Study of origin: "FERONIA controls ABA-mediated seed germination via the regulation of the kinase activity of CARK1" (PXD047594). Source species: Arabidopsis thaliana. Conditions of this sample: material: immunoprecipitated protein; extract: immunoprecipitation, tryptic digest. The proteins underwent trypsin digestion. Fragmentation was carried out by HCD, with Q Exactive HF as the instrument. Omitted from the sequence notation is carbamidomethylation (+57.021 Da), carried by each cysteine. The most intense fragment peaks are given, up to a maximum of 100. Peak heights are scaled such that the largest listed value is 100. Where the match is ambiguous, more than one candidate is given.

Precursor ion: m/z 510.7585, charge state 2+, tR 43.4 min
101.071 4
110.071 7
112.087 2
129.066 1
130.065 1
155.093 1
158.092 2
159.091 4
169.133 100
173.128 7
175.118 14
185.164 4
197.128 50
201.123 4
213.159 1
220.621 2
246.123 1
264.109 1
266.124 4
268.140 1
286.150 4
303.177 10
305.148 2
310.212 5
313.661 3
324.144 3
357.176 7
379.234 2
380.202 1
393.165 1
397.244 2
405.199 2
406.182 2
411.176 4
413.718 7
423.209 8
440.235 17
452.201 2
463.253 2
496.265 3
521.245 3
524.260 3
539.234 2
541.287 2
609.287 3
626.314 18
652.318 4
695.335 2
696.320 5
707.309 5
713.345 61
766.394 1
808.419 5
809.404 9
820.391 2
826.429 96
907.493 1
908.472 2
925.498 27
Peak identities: b(7) at 626.31; y(1) at 175.12; a(2) at 173.13; y(7) at 707.31; b(2) at 201.12; y(5) at 521.25; y(8) at 820.39; y(1)-NH3 at 158.09; R-NH3 immonium at 112.09
Proposed sequence: SLIGEGS(-18.01)YGR, probability 25%; alternatively SLIGE(-18.01)GSYGR, probability 10%; alternatively anything else, probability 65%
Localization is not certain.